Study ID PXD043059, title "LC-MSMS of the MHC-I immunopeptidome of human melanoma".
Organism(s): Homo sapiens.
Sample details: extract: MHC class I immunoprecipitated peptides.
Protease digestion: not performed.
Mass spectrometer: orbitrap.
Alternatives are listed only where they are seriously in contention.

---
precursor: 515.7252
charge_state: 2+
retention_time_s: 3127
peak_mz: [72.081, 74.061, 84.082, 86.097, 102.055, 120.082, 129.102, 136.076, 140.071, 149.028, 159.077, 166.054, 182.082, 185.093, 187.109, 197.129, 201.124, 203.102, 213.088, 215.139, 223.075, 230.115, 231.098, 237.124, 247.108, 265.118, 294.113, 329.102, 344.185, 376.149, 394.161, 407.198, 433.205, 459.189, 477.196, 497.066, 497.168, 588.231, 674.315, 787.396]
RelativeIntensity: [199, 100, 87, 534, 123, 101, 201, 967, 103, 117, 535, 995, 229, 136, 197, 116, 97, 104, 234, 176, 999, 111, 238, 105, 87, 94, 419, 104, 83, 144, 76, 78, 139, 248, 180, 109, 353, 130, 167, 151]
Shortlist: {"ETYTEIAGM[Oxidation]": "99%"}
PTMs: oxidation on M9 | Chemical formula: C43H67N9O18S | Calculated mass: 1029.4325 Da | Matched intensity: 66% | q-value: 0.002 | Source protein: Intermembrane lipid transfer protein VPS13B (VPS13B, Q7Z7G8) | Residues: 522-530 | Measured neutral mass: 1029.436 Da | Order not shown by the fragments: E1-T2, T4-E5
What each peak is: [(166.054, "y1+"), (223.075, "y2+"), (294.113, "y3+"), (407.198, "y4+"), (231.098, "b2+"), (394.161, "b3+"), (159.077, "y2-CH4SO+"), (230.115, "y3-CH4SO+"), (213.088, "b2-H2O+"), (376.149, "b3-H2O+"), (477.196, "b4-H2O+"), (102.055, "a1+"), (203.102, "a2+"), (237.124, "int. TY-CO"), (247.108, "int. TY-H2O"), (265.118, "int. TY"), (344.185, "int. TEI"), (74.061, "immonium T"), (86.097, "immonium L/I"), (136.076, "immonium Y")]